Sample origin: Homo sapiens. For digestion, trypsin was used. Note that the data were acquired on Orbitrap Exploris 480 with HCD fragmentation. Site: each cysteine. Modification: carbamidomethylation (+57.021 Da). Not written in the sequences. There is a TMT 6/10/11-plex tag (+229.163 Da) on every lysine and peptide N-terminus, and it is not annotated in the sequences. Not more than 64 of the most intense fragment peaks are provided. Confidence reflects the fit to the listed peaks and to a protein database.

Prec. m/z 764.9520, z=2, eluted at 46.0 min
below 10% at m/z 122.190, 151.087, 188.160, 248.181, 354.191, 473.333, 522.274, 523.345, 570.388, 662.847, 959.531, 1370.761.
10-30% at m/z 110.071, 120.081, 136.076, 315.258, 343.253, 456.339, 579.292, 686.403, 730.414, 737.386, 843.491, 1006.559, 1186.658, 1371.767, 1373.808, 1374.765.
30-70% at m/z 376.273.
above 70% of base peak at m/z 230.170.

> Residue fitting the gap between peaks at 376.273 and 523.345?
Between the peaks lies a gap of 147.072, matching phenylalanine (F), for which the residue mass is 147.068.

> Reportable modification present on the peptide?
None.

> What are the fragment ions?
376.273 is y_1+ +K; 523.345 is y_2+ +F; 686.403 is y_3+ +Y; 959.531 is y_5+ +CI; 1186.658 is y_7+ +LN; 343.253 is b_1+ +I; 456.339 is b_2+ +L; 570.388 is b_3+ +N; 730.414 is b_4+ +C; 843.491 is b_5+ +I; 1006.559 is b_6+ +Y; 315.258 is a_1+; 120.081 is immonium F; 136.076 is immonium Y; 230.170 is intact tag

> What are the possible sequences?
1. ILNCIYFK (99%)